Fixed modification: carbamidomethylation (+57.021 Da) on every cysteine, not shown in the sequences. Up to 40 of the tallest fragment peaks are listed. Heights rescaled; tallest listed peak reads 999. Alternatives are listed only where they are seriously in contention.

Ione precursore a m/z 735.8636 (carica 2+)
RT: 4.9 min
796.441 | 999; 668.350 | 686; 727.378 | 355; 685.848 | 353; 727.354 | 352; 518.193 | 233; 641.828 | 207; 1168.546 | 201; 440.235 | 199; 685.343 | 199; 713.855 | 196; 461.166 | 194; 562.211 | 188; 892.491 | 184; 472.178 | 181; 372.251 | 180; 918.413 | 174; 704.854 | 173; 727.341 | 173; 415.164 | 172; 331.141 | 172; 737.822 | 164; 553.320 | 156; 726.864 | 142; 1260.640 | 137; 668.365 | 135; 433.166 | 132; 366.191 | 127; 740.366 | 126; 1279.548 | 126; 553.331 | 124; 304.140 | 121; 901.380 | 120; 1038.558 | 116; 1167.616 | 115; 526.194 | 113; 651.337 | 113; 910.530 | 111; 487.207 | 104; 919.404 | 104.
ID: TSDEEIKDLHQR - near certain, 99%
Precursor mass error: +1.1 ppm
Bond coverage: 9 of 11
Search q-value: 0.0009
Residues whose order the peaks leave open: E5-I6, Q11-R12
Peak labels: y3+ +HQR (440.235); y4+ +L (553.320); y5+ +D (668.350); y6+ +K (796.441); y8+ +EI (1038.558); y9+ +E (1167.616); y10++ +D (641.828); y11++ +S (685.343); b8+ (918.413); b10+ +LH (1168.546); y7-NH3+ (892.491); b8-NH3+ (901.380); precursor-H2O++ (726.864); precursor-NH3++ (727.354); int. DEEI (487.207)

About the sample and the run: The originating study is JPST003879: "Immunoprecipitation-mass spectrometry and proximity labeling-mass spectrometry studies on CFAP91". The sample was prepared from Mus musculus. Sample details: method: nanoLC-MS/MS, timsTOF Pro. Protein cleavage by trypsin.